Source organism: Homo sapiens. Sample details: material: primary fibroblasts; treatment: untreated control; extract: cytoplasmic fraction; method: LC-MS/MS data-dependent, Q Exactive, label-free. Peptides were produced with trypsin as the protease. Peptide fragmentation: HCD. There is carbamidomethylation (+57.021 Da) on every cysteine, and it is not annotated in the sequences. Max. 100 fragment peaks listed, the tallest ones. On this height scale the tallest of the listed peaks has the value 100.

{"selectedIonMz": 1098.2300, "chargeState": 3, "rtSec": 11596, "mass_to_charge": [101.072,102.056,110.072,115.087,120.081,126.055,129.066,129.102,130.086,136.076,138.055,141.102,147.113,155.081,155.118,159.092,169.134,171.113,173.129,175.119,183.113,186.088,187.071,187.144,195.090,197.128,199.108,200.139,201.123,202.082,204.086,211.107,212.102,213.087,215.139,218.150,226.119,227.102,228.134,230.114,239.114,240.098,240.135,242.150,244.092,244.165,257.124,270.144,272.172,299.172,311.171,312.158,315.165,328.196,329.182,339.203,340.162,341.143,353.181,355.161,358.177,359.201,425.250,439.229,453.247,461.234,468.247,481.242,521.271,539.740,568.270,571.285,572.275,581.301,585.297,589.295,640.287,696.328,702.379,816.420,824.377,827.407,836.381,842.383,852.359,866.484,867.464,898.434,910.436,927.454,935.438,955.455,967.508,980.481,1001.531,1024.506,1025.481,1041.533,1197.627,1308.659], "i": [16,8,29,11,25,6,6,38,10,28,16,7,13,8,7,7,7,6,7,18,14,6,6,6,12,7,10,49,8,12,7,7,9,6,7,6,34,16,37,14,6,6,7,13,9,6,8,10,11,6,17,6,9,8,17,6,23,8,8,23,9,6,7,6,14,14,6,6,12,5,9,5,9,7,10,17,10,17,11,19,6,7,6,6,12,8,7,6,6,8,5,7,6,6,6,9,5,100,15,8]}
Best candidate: NLTQQLQTTCHTLLSNIQGVPQNIQDQAK via the M+1 peak
Probability: 70%
Competing matches: NLTQQLQTTCHTLLSN(deam)IQGVPQNIQDQAK (prob. 10%); NLTQQLQ(deam)TTCHTLLSNIQGVPQNIQDQAK (prob. 10%); other (prob. 10%)
Protein: Perilipin-2 (PLIN2, Q99541)
Residues: 316-344
Organism: Homo sapiens
Labelled peaks under the best match: Q immonium (101.072) | H immonium (110.072) | y1-H2O (129.102) | y1-NH3 (130.086) | y1 (147.113) | a2 (200.139) | y2-NH3 (201.123) | b2-NH3 (211.107) | y2 (218.150) | b2 (228.134) | int. IQG (299.172) | b3-H2O (311.171) | b3-NH3 (312.158) | int. LSN (315.165) | y3-H2O (328.196) | b3 (329.182) | int. PQN (340.162) | b4-H2O (439.229) | int. PQNI (453.247) | y4 (461.234) | y9++ (521.271) | b5-NH3 (568.270) | y5-H2O (571.285) | y5-NH3 (572.275) | int. PQNIQ (581.301) | b5 (585.297) | y5 (589.295) | int. PQNIQD (696.328) | y6 (702.379) | y7 (816.420) | b16++ (927.454) | y9-NH3 (1024.506) | y9 (1041.533) | y11 (1197.627) | y12-NH3 (1308.659)